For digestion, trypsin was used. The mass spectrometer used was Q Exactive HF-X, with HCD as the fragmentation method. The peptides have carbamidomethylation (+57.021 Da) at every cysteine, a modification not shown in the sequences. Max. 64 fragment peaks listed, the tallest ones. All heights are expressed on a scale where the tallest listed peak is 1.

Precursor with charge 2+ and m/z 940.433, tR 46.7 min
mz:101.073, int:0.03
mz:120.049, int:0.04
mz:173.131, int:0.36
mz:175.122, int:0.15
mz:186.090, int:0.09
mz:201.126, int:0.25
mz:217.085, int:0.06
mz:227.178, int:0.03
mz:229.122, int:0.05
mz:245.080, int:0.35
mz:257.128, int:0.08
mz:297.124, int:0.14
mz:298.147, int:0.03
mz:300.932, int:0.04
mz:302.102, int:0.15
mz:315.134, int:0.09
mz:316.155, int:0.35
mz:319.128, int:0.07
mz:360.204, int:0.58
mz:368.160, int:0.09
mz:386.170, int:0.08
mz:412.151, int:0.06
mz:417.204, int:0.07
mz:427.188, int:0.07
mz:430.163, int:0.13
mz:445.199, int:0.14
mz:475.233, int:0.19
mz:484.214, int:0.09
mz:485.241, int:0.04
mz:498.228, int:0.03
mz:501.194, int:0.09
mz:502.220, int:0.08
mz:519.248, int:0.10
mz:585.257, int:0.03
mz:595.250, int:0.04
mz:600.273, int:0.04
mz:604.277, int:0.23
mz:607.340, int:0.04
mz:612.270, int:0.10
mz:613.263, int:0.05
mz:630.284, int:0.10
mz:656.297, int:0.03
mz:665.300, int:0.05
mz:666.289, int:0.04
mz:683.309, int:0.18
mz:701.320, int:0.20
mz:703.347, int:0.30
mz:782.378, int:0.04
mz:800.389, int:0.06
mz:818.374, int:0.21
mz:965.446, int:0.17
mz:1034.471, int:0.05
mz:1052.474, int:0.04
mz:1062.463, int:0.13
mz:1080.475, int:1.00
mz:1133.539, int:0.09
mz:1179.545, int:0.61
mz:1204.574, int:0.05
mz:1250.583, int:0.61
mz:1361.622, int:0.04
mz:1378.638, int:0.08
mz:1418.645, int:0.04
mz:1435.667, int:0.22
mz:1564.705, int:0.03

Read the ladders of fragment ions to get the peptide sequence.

From precursor m/z 940.433 and charge 2+, the neutral mass comes to 1878.851 Da.

From the C-terminus, the y series, with water plus one proton (19.018) as its origin:
y1 175.122: +156.104 = R
y3 360.204: +185.082 = tentatively A + N, or G + Q, order unknown
y4 475.233: +115.029 = D
y5 604.277: +129.044 = E
y6 703.347: +99.070 = V
y7 818.374: +115.027 = D
y8 965.446: +147.072 = F
y9 1080.475: +115.029 = maybe D
y10 1179.545: +99.070 = V
y11 1250.583: +71.038 = A
y12 1378.638: +128.055 = Q
y13 1435.667: +57.029 = G
y14 1564.705: +129.038 = E
Subtracting the last y ion from MH+: 315.15 = a gap (residues unknown)

The b series goes from the N-terminus, and its starting value is a proton (1.007):
b2 201.126: +200.119 = tentatively L/I + S, or T + V, order unknown
b3 316.155: +115.029 = D
b4 445.199: +129.044 = E
b5 502.220: +57.021 = G
b6 630.284: +128.064 = Q
b7 701.320: +71.036 = A
b8 800.389: +99.069 = V

That gives [gap 200.119]DEGQAV[gap 115.029]FDVED[gap 185.082]R; these steps do not settle the rest.

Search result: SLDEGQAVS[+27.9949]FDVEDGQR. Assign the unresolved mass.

200.119 Da is SL, whose residues add up to 200.116.
115.029 Da is S[+27.9949], whose residues add up to 115.027.
185.082 Da is GQ, whose residues add up to 185.080.
Whole peptide: calculated 1878.823 Da, measured 1878.851.

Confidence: 0.90
Peaks accounted for: y1 = 175.122; y3 = 360.204; y4 = 475.233; y5 = 604.277; y6 = 703.347; y7 = 818.374; y8 = 965.446; y9 = 1080.475; y10 = 1179.545; y11 = 1250.583; y12 = 1378.638; y13 = 1435.667; y14 = 1564.705; b2 = 201.126; b3 = 316.155; b4 = 445.199; b5 = 502.220; b6 = 630.284; b7 = 701.320; b8 = 800.389; y9-H2O = 1062.463; y12-NH3 = 1361.622; y13-NH3 = 1418.645; b3-H2O = 298.147; b4-H2O = 427.188; b5-H2O = 484.214; b6-H2O = 612.270; b7-H2O = 683.309; b8-H2O = 782.378; a2 = 173.131; a4 = 417.204; internal GQ = 186.090; internal DE-CO = 217.085; internal LD = 229.122; internal DE = 245.080; internal GQA = 257.128; internal EGQ-H2O = 297.124; internal DEG = 302.102; internal EGQ = 315.134; internal EGQA = 386.170; internal DEGQ = 430.163; imm(Q) = 101.073